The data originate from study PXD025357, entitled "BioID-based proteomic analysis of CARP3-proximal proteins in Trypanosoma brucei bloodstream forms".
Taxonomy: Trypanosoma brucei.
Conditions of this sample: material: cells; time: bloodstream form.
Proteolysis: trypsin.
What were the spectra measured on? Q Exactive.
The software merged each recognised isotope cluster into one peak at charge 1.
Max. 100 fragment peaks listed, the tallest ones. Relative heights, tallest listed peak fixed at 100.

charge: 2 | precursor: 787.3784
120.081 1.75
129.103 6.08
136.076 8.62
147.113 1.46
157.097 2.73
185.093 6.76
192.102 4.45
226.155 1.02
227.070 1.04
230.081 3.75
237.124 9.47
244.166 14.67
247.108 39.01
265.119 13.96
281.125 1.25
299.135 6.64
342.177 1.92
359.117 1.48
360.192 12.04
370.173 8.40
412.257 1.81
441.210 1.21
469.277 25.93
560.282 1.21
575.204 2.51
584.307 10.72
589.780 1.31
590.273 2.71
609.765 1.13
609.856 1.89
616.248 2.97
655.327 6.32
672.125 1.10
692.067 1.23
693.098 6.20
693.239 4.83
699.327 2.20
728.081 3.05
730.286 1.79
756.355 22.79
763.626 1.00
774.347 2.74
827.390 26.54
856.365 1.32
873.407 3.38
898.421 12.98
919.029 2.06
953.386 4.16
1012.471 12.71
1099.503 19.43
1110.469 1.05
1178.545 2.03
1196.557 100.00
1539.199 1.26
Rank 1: YTLPSNAAGDDGPAPK
Match confidence: firm, 99%
Elemental formula: C68H104N18O25
Backbone bonds with an ion: 13 of 15
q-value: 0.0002
Protein match: threonine--tRNA ligase (Tb05.28F8.150, Q57W54)
Residues: 600-615
Organism: Trypanosoma brucei
Order not shown by the fragments: Y1-T2, P13-A14
Peak labels: y1 (147.113), y2 (244.166), y4 (412.257), y5 (469.277), y6 (584.307), y7 (699.327), y8 (756.355), y9 (827.390), y10 (898.421), y11 (1012.471), y12 (1099.503), y13 (1196.557), y14++ (655.327), b2 (265.119), y1-H2O (129.103), y2-H2O (226.155), y10-NH3++ (441.210), y13-H2O (1178.545), y13-H2O++ (589.780), y13-NH3++ (590.273), b2-H2O (247.108), b3-H2O (360.192), a2 (237.124), int(PS-CO) (157.097), int(PS) (185.093), int(PSN-H2O) (281.125), int(PSN) (299.135), int(PSNA) (370.173), immonium Y (136.076)